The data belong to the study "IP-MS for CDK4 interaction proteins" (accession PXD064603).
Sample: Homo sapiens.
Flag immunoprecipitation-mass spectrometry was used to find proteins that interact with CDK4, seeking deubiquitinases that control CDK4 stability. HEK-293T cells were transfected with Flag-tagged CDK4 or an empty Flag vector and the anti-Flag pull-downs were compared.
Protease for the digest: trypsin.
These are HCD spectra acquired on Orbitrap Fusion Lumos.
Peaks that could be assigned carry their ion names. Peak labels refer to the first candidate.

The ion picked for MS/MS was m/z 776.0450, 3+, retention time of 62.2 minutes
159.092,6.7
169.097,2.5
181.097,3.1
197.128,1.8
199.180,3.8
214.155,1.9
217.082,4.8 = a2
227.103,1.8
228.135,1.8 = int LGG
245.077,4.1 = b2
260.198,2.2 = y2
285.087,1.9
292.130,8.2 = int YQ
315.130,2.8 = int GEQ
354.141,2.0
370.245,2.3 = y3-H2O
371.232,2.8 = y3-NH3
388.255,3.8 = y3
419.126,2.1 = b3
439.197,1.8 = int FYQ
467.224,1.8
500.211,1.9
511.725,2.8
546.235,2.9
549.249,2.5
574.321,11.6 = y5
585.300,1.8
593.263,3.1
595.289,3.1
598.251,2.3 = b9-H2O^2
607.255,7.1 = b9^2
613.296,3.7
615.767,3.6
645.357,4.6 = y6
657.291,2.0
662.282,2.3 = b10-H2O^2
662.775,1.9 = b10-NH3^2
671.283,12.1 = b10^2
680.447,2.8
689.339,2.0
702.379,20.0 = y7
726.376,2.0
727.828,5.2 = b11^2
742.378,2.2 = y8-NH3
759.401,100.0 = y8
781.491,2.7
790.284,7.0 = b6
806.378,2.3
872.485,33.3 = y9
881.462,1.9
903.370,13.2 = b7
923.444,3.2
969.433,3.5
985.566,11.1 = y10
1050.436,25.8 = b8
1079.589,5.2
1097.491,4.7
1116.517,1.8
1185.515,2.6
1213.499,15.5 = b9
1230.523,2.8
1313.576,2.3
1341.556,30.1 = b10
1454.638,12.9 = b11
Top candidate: DEC(+71.04)SFHIFYQLLGGAGEQLK
ID confidence: 0.90
Other possibilities: -
Modified residues: propionamide on C3
Calculated monoisotopic mass: 2325.1100 Da
Mass error: +1.4 ppm
Explained intensity: 79%
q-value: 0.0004
Source protein: Myosin-14 (MYH14, Q7Z406)
Residues: 297-316
Neutral mass: 2325.113 Da